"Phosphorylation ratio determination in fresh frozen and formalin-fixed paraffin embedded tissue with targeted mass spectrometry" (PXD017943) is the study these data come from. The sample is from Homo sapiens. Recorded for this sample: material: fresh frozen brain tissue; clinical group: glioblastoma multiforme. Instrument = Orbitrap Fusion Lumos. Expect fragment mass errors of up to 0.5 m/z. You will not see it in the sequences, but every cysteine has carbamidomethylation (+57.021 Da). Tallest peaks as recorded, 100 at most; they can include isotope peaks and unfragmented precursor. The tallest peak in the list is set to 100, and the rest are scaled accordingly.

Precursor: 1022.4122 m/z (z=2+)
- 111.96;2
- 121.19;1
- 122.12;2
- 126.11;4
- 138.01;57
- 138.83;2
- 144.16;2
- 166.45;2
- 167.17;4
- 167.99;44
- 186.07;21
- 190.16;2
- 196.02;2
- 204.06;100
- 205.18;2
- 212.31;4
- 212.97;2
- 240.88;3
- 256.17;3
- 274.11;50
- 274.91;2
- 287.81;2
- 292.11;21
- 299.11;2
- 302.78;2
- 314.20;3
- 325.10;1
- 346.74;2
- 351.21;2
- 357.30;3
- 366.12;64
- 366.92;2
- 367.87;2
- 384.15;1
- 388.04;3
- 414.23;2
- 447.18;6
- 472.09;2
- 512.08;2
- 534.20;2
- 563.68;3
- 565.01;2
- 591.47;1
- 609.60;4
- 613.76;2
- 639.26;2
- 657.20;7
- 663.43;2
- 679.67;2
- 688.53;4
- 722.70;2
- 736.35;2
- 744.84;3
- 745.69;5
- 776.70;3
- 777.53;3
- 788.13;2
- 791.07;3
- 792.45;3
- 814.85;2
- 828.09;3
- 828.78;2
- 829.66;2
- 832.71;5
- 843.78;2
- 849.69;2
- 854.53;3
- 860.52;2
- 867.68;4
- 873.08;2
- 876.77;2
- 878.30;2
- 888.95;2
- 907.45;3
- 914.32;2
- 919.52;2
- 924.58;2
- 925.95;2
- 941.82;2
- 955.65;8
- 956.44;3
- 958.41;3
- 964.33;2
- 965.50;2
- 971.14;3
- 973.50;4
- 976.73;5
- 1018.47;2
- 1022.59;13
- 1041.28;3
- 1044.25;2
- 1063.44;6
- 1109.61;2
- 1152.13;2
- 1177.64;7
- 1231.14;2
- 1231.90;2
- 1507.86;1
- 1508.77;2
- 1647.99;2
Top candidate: no peptide assigned
Measured neutral mass: 2042.810 Da